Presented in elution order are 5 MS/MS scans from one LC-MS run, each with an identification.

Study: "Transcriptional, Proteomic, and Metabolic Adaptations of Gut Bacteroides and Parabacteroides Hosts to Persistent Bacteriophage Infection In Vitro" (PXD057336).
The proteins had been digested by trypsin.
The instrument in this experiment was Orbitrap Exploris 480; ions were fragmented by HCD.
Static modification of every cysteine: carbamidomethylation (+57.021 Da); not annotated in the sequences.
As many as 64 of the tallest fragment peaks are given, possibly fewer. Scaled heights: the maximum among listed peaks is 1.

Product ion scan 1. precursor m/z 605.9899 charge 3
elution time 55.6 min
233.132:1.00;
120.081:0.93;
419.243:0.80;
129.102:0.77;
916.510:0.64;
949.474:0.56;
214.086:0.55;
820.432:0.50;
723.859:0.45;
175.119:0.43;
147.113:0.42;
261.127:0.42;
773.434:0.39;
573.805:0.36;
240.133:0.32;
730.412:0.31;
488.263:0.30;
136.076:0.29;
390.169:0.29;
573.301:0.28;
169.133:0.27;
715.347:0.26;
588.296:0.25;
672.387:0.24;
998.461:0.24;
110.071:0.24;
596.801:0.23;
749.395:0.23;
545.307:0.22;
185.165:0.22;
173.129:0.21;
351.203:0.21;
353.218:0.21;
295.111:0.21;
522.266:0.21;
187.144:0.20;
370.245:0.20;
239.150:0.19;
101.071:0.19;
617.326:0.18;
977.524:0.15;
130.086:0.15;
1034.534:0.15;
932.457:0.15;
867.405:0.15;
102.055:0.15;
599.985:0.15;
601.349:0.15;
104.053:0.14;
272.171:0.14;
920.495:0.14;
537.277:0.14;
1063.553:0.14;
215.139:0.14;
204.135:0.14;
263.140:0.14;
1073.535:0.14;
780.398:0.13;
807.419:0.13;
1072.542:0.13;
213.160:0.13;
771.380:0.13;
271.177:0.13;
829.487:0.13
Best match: QKLPSNNGGFTAIHFGK (confident, 99%)
PTMs: none | Matched intensity: 38% | Measured neutral mass: 1814.948 Da | Order taken from the database: Q1-K2, P4-N7
Annotated peaks:
233.132:1.00 (unassigned);
120.081:0.93 (b2-H2O++);
419.243:0.80 (unassigned);
129.102:0.77 (y1-H2O);
916.510:0.64 (unassigned);
949.474:0.56 (unassigned);
214.086:0.55 (unassigned);
820.432:0.50 (unassigned);
723.859:0.45 (y14++);
175.119:0.43 (unassigned);
147.113:0.42 (y1);
261.127:0.42 (unassigned);
773.434:0.39 (y7);
573.805:0.36 (unassigned);
240.133:0.32 (b2-NH3);
730.412:0.31 (unassigned);
488.263:0.30 (y4);
136.076:0.29 (unassigned);
390.169:0.29 (unassigned);
573.301:0.28 (unassigned);
169.133:0.27 (unassigned);
715.347:0.26 (y14-NH3++);
588.296:0.25 (unassigned);
672.387:0.24 (y6);
998.461:0.24 (unassigned);
110.071:0.24 (imm(H));
596.801:0.23 (unassigned);
749.395:0.23 (unassigned);
545.307:0.22 (unassigned);
185.165:0.22 (unassigned);
173.129:0.21 (unassigned);
351.203:0.21 (y3);
353.218:0.21 (b3-NH3);
295.111:0.21 (unassigned);
522.266:0.21 (b10++);
187.144:0.20 (unassigned);
370.245:0.20 (b3);
239.150:0.19 (b2-H2O);
101.071:0.19 (a1);
617.326:0.18 (unassigned);
977.524:0.15 (y9);
130.086:0.15 (y1-NH3);
1034.534:0.15 (y10);
932.457:0.15 (unassigned);
867.405:0.15 (unassigned);
102.055:0.15 (unassigned);
599.985:0.15 (prec-H2O+++);
601.349:0.15 (y5);
104.053:0.14 (unassigned);
272.171:0.14 (unassigned);
920.495:0.14 (y8);
537.277:0.14 (unassigned);
1063.553:0.14 (unassigned);
215.139:0.14 (unassigned);
204.135:0.14 (y2);
263.140:0.14 (unassigned);
1073.535:0.14 (unassigned);
780.398:0.13 (y15++);
807.419:0.13 (unassigned);
1072.542:0.13 (unassigned);
213.160:0.13 (unassigned);
771.380:0.13 (unassigned);
271.177:0.13 (unassigned);
829.487:0.13 (unassigned)
Probable co-eluting peptide: M[Oxidation]LEANINNFK, charge 2, m/z 605.30; its peaks: 261.127 -> b2, 390.169 -> b3, 749.395 -> y6, 820.432 -> y7, 949.474 -> y8

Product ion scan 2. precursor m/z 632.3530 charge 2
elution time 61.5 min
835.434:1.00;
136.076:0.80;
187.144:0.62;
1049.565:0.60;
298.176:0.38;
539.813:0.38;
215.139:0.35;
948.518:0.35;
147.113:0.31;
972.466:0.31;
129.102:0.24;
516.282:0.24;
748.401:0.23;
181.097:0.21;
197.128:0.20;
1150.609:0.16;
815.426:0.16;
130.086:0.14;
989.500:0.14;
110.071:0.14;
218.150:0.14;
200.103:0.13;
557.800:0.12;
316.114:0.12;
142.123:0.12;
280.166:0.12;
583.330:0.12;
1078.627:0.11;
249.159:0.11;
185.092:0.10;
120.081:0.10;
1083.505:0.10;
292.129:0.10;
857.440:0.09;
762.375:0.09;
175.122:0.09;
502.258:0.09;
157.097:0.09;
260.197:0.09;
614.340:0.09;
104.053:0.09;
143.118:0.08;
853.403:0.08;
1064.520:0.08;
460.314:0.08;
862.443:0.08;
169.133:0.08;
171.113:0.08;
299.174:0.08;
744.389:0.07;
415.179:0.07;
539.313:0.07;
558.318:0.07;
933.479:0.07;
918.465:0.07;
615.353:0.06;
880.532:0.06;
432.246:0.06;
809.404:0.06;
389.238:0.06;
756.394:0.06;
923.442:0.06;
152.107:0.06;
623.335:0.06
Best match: LTTLSCQSLIK (confident, 99%)
PTMs: only the fixed ones | Matched intensity: 46% | Measured neutral mass: 1262.691 Da | Order taken from the database: C6-Q7, S8-L9
Annotated peaks:
835.434:1.00 (y7);
136.076:0.80 (unassigned);
187.144:0.62 (a2);
1049.565:0.60 (y9);
298.176:0.38 (b3-H2O);
539.813:0.38 (unassigned);
215.139:0.35 (b2);
948.518:0.35 (y8);
147.113:0.31 (y1);
972.466:0.31 (unassigned);
129.102:0.24 (y1-H2O);
516.282:0.24 (y9-H2O++);
748.401:0.23 (y6);
181.097:0.21 (unassigned);
197.128:0.20 (b2-H2O);
1150.609:0.16 (y10);
815.426:0.16 (unassigned);
130.086:0.14 (y1-NH3);
989.500:0.14 (unassigned);
110.071:0.14 (unassigned);
218.150:0.14 (unassigned);
200.103:0.13 (unassigned);
557.800:0.12 (unassigned);
316.114:0.12 (unassigned);
142.123:0.12 (unassigned);
280.166:0.12 (unassigned);
583.330:0.12 (unassigned);
1078.627:0.11 (unassigned);
249.159:0.11 (unassigned);
185.092:0.10 (unassigned);
120.081:0.10 (unassigned);
1083.505:0.10 (unassigned);
292.129:0.10 (unassigned);
857.440:0.09 (unassigned);
762.375:0.09 (unassigned);
175.122:0.09 (unassigned);
502.258:0.09 (unassigned);
157.097:0.09 (unassigned);
260.197:0.09 (y2);
614.340:0.09 (unassigned);
104.053:0.09 (unassigned);
143.118:0.08 (unassigned);
853.403:0.08 (unassigned);
1064.520:0.08 (unassigned);
460.314:0.08 (y4);
862.443:0.08 (unassigned);
169.133:0.08 (unassigned);
171.113:0.08 (unassigned);
299.174:0.08 (unassigned);
744.389:0.07 (unassigned);
415.179:0.07 (unassigned);
539.313:0.07 (unassigned);
558.318:0.07 (unassigned);
933.479:0.07 (unassigned);
918.465:0.07 (unassigned);
615.353:0.06 (unassigned);
880.532:0.06 (unassigned);
432.246:0.06 (unassigned);
809.404:0.06 (unassigned);
389.238:0.06 (unassigned);
756.394:0.06 (unassigned);
923.442:0.06 (unassigned);
152.107:0.06 (unassigned);
623.335:0.06 (unassigned)
Probable co-eluting peptide: YQDTGYFLEK, charge 2, m/z 632.30; its peaks: 292.129 -> b2, 389.238 -> y3, 756.394 -> y6, 857.440 -> y7, 972.466 -> y8

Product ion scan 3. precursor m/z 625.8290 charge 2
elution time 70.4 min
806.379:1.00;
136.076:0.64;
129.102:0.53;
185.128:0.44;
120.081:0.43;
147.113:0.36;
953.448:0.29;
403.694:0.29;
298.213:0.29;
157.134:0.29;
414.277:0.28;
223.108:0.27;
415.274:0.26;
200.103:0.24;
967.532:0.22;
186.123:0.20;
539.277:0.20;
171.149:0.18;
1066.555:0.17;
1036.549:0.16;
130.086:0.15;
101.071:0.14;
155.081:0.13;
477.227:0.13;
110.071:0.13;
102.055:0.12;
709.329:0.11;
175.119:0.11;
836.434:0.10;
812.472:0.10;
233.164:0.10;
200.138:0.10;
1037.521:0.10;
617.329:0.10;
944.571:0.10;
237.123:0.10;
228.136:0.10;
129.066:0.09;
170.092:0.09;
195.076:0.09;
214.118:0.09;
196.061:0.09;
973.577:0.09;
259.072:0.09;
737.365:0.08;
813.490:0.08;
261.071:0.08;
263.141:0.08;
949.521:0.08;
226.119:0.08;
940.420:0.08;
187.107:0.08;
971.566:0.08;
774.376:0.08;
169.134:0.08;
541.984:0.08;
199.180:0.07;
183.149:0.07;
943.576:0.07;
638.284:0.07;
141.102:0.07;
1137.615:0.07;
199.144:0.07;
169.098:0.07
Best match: ALIFPAGNEYR (confident, 99%)
PTMs: none | Matched intensity: 40% | Measured neutral mass: 1249.643 Da | Order taken from the database: A1-L2, G7-Y10
Annotated peaks:
806.379:1.00 (y7);
136.076:0.64 (imm(Y));
129.102:0.53 (unassigned);
185.128:0.44 (b2);
120.081:0.43 (imm(F));
147.113:0.36 (unassigned);
953.448:0.29 (y8);
403.694:0.29 (y7++);
298.213:0.29 (b3);
157.134:0.29 (a2);
414.277:0.28 (unassigned);
223.108:0.27 (unassigned);
415.274:0.26 (unassigned);
200.103:0.24 (unassigned);
967.532:0.22 (unassigned);
186.123:0.20 (unassigned);
539.277:0.20 (unassigned);
171.149:0.18 (unassigned);
1066.555:0.17 (unassigned);
1036.549:0.16 (unassigned);
130.086:0.15 (unassigned);
101.071:0.14 (unassigned);
155.081:0.13 (unassigned);
477.227:0.13 (y8++);
110.071:0.13 (unassigned);
102.055:0.12 (imm(E));
709.329:0.11 (y6);
175.119:0.11 (y1);
836.434:0.10 (unassigned);
812.472:0.10 (unassigned);
233.164:0.10 (unassigned);
200.138:0.10 (unassigned);
1037.521:0.10 (unassigned);
617.329:0.10 (unassigned);
944.571:0.10 (unassigned);
237.123:0.10 (unassigned);
228.136:0.10 (unassigned);
129.066:0.09 (unassigned);
170.092:0.09 (unassigned);
195.076:0.09 (unassigned);
214.118:0.09 (unassigned);
196.061:0.09 (unassigned);
973.577:0.09 (unassigned);
259.072:0.09 (unassigned);
737.365:0.08 (unassigned);
813.490:0.08 (unassigned);
261.071:0.08 (unassigned);
263.141:0.08 (unassigned);
949.521:0.08 (unassigned);
226.119:0.08 (PAG internal);
940.420:0.08 (unassigned);
187.107:0.08 (unassigned);
971.566:0.08 (unassigned);
774.376:0.08 (unassigned);
169.134:0.08 (unassigned);
541.984:0.08 (unassigned);
199.180:0.07 (unassigned);
183.149:0.07 (unassigned);
943.576:0.07 (unassigned);
638.284:0.07 (y5);
141.102:0.07 (unassigned);
1137.615:0.07 (unassigned);
199.144:0.07 (unassigned);
169.098:0.07 (unassigned)

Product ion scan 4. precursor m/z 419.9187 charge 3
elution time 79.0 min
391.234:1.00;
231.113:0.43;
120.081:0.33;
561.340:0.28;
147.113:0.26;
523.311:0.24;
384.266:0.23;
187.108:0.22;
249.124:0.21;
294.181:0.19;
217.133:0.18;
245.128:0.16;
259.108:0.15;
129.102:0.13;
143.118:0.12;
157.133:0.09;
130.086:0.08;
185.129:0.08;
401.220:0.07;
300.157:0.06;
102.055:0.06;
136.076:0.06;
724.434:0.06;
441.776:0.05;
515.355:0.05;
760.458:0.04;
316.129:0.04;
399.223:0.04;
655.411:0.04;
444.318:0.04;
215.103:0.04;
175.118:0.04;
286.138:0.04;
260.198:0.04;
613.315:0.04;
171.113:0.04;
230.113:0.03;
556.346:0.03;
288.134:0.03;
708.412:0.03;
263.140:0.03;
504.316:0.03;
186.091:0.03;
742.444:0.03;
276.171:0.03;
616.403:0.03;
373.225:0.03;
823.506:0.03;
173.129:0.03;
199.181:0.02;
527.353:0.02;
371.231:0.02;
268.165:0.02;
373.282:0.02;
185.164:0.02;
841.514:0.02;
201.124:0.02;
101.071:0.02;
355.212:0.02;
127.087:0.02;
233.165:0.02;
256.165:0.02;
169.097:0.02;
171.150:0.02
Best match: LADVVGSTAALLK (probable, 90%)
PTMs: none | Matched intensity: 17% | Measured neutral mass: 1256.734 Da | Order taken from the database: L1-A2, G6-S7
Annotated peaks:
391.234:1.00 (unassigned);
231.113:0.43 (unassigned);
120.081:0.33 (unassigned);
561.340:0.28 (unassigned);
147.113:0.26 (y1);
523.311:0.24 (unassigned);
384.266:0.23 (unassigned);
187.108:0.22 (unassigned);
249.124:0.21 (unassigned);
294.181:0.19 (unassigned);
217.133:0.18 (unassigned);
245.128:0.16 (unassigned);
259.108:0.15 (unassigned);
129.102:0.13 (y1-H2O);
143.118:0.12 (unassigned);
157.133:0.09 (a2);
130.086:0.08 (y1-NH3);
185.129:0.08 (b2);
401.220:0.07 (unassigned);
300.157:0.06 (b3);
102.055:0.06 (unassigned);
136.076:0.06 (unassigned);
724.434:0.06 (unassigned);
441.776:0.05 (unassigned);
515.355:0.05 (y5);
760.458:0.04 (y8);
316.129:0.04 (unassigned);
399.223:0.04 (b4);
655.411:0.04 (unassigned);
444.318:0.04 (y4);
215.103:0.04 (unassigned);
175.118:0.04 (unassigned);
286.138:0.04 (unassigned);
260.198:0.04 (y2);
613.315:0.04 (unassigned);
171.113:0.04 (unassigned);
230.113:0.03 (unassigned);
556.346:0.03 (unassigned);
288.134:0.03 (unassigned);
708.412:0.03 (unassigned);
263.140:0.03 (unassigned);
504.316:0.03 (unassigned);
186.091:0.03 (unassigned);
742.444:0.03 (y8-H2O);
276.171:0.03 (unassigned);
616.403:0.03 (y6);
373.225:0.03 (unassigned);
823.506:0.03 (unassigned);
173.129:0.03 (unassigned);
199.181:0.02 (unassigned);
527.353:0.02 (unassigned);
371.231:0.02 (a4);
268.165:0.02 (unassigned);
373.282:0.02 (y3);
185.164:0.02 (unassigned);
841.514:0.02 (y9-H2O);
201.124:0.02 (unassigned);
101.071:0.02 (unassigned);
355.212:0.02 (unassigned);
127.087:0.02 (unassigned);
233.165:0.02 (unassigned);
256.165:0.02 (unassigned);
169.097:0.02 (unassigned);
171.150:0.02 (unassigned)
Probable co-eluting peptide: EFGLPFK, charge 2, m/z 419.23; its peaks: 294.181 -> y2, 391.234 -> y3, 504.316 -> y4, 561.340 -> y5, 708.412 -> y6

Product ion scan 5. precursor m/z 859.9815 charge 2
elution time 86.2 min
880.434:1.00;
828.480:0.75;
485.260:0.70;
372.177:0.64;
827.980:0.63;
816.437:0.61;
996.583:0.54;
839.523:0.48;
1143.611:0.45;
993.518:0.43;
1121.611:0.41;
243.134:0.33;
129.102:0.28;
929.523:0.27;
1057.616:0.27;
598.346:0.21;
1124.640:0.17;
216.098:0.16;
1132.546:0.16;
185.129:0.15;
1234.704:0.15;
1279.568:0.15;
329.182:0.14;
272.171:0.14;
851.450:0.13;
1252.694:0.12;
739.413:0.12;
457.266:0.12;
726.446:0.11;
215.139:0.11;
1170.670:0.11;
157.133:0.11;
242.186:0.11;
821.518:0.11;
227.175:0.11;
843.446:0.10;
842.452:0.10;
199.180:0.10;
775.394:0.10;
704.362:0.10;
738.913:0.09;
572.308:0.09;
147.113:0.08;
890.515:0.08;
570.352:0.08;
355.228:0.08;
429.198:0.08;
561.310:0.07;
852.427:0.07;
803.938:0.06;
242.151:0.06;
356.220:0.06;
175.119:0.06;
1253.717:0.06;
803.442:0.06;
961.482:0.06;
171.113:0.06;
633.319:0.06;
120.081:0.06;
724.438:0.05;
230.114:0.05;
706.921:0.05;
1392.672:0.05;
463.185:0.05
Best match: IEELIKLPYLANM[Oxidation]R (confident, 99%)
PTMs: oxidation on M13 | Matched intensity: 68% | Measured neutral mass: 1717.948 Da | Order taken from the database: P8-M13
Annotated peaks:
880.434:1.00 (y7);
828.480:0.75 (prec-CH4SO++ isotope);
485.260:0.70 (b4);
372.177:0.64 (b3);
827.980:0.63 (prec-CH4SO++);
816.437:0.61 (y7-CH4SO);
996.583:0.54 (unassigned);
839.523:0.48 (b7);
1143.611:0.45 (unassigned);
993.518:0.43 (y8);
1121.611:0.41 (y9);
243.134:0.33 (b2);
129.102:0.28 (unassigned);
929.523:0.27 (y8-CH4SO);
1057.616:0.27 (y9-CH4SO);
598.346:0.21 (b5);
1124.640:0.17 (unassigned);
216.098:0.16 (unassigned);
1132.546:0.16 (unassigned);
185.129:0.15 (LA internal);
1234.704:0.15 (y10);
1279.568:0.15 (unassigned);
329.182:0.14 (unassigned);
272.171:0.14 (unassigned);
851.450:0.13 (unassigned);
1252.694:0.12 (unassigned);
739.413:0.12 (y12++ isotope);
457.266:0.12 (a4);
726.446:0.11 (b6);
215.139:0.11 (a2);
1170.670:0.11 (unassigned);
157.133:0.11 (LA-CO internal);
242.186:0.11 (IK internal);
821.518:0.11 (b7-H2O);
227.175:0.11 (LI internal);
843.446:0.10 (unassigned);
842.452:0.10 (unassigned);
199.180:0.10 (LI-CO internal);
775.394:0.10 (unassigned);
704.362:0.10 (unassigned);
738.913:0.09 (y12++);
572.308:0.09 (unassigned);
147.113:0.08 (unassigned);
890.515:0.08 (unassigned);
570.352:0.08 (a5);
355.228:0.08 (unassigned);
429.198:0.08 (unassigned);
561.310:0.07 (y9++);
852.427:0.07 (unassigned);
803.938:0.06 (y13++ isotope);
242.151:0.06 (unassigned);
356.220:0.06 (ELI internal);
175.119:0.06 (y1);
1253.717:0.06 (unassigned);
803.442:0.06 (y13++);
961.482:0.06 (unassigned);
171.113:0.06 (unassigned);
633.319:0.06 (unassigned);
120.081:0.06 (unassigned);
724.438:0.05 (unassigned);
230.114:0.05 (unassigned);
706.921:0.05 (y12-CH4SO++);
1392.672:0.05 (unassigned);
463.185:0.05 (unassigned)